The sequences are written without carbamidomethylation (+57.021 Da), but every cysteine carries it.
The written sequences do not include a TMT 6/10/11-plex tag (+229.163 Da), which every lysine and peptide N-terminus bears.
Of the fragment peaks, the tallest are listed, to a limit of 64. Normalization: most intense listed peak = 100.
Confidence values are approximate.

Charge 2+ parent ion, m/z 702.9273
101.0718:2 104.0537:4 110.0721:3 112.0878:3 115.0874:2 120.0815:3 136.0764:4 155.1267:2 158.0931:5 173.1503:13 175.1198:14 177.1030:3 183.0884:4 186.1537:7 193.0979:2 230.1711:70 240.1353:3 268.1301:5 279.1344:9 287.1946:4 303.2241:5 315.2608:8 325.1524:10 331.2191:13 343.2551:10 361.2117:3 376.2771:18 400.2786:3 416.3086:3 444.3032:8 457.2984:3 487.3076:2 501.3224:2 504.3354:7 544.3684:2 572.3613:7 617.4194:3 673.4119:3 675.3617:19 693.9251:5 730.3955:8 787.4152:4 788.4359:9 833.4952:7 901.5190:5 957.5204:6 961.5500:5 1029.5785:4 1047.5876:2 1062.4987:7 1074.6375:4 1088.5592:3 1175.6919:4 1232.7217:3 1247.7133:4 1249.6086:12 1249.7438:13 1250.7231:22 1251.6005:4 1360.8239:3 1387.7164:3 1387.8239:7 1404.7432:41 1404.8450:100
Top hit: TLQESLQK 0.99
Chemical formula: C56[13C]8H111N13[15N]2O19; Error: +0.8 ppm; Share of listed intensity explained: 49%; Cleavages seen: 6 of 7; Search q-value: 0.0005; Species: Cupriavidus necator
Peak identities:
y1+ 376.2771
y2+ 504.3354
y3+ 617.4194
y5+ 833.4952
y6+ 961.5500
y7+ 1074.6375
b1+ 331.2191
b2+ 444.3032
b3+ 572.3613
b5+ 788.4359
b6+ 901.5190
b7+ 1029.5785
y2-NH3+ 487.3076
a1+ 303.2241
a2+ 416.3086
a3+ 544.3684
parent-H2O++ 693.9251
parent+ 1404.8450
imm. Q 101.0718
intact tag 230.1711

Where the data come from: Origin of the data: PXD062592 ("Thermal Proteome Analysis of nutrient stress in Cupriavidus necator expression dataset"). In terms of species, the sample is from Cupriavidus necator H16. The sample: strain: H16; material: cells. Protein cleavage by trypsin. Instrument of acquisition: Q Exactive. The software merged each recognised isotope cluster into one peak at charge 1.